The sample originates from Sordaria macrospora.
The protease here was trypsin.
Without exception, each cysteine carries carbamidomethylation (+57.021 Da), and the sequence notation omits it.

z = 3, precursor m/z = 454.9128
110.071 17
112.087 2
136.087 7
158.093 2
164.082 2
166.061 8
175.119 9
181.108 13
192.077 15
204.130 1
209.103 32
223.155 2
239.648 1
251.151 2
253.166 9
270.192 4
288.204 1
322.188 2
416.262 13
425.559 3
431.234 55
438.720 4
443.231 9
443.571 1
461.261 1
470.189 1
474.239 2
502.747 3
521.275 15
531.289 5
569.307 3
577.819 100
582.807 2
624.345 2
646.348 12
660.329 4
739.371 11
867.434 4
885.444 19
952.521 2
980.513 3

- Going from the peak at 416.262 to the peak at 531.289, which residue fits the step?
  Measured gap 115.027 versus residue mass 115.027: a match to aspartate (D).

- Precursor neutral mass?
  First m/z − 1.00728, then × 3: 1361.717 Da.

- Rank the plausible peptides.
  AHLRPQEDQLR (almost certain, 99%)

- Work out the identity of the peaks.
  110.071 = immonium H, 112.087 = immonium R-NH3, 158.093 = y1-NH3, 175.119 = y1, 181.108 = a2, 209.103 = b2, 223.155 = int(HL-CO), 239.648 = b4++, 251.151 = int(HL), 270.192 = y2-H2O, 288.204 = y2, 322.188 = b3, 416.262 = y3, 431.234 = y10+++, 461.261 = b4-NH3, 470.189 = int(PQED), 474.239 = b8++, 521.275 = y8++, 531.289 = y4, 569.307 = y9-NH3++, 577.819 = y9++, 646.348 = y10++, 660.329 = y5, 867.434 = y7-H2O, 885.444 = y7